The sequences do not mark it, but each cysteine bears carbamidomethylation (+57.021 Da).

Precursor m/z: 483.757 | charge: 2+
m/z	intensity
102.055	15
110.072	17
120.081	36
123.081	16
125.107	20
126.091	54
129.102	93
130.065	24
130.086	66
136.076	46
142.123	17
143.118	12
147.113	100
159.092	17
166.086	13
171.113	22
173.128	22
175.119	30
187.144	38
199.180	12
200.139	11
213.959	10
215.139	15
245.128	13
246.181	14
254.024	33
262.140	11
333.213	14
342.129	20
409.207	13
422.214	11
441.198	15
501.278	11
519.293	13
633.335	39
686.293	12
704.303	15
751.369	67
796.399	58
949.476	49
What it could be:
  (+42.01)-KYNWSVK (confidence 90%)
Theoretical neutral mass: 965.4971 Da | Precursor neutral mass: 965.499 Da
Peak labels:
102.055	15	?
110.072	17	?
120.081	36	?
123.081	16	?
125.107	20	?
126.091	54	?
129.102	93	y1-18
130.065	24	?
130.086	66	y1-17
136.076	46	immonium Y
142.123	17	?
143.118	12	a1
147.113	100	y1
159.092	17	immonium W
166.086	13	?
171.113	22	b1
173.128	22	?
175.119	30	?
187.144	38	?
199.180	12	?
200.139	11	?
213.959	10	?
215.139	15	?
245.128	13	?
246.181	14	y2
254.024	33	?
262.140	11	?
333.213	14	y3
342.129	20	?
409.207	13	?
422.214	11	?
441.198	15	?
501.278	11	y4-18
519.293	13	y4
633.335	39	y5
686.293	12	?
704.303	15	b5-17
751.369	67	?
796.399	58	y6
949.476	49	?

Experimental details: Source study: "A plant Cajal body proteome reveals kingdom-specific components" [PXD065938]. Organism of origin: Nicotiana benthamiana. Sample details: material: leaf; extract: streptavidin-enriched biotinylated proteins; treatment: biotin labelling; method: Q Exactive HF, top7; pooled peak list. Peptides were generated by digestion with trypsin. The peak lists were processed by MaxQuant, which moves fragments of known charge to their 1+ m/z.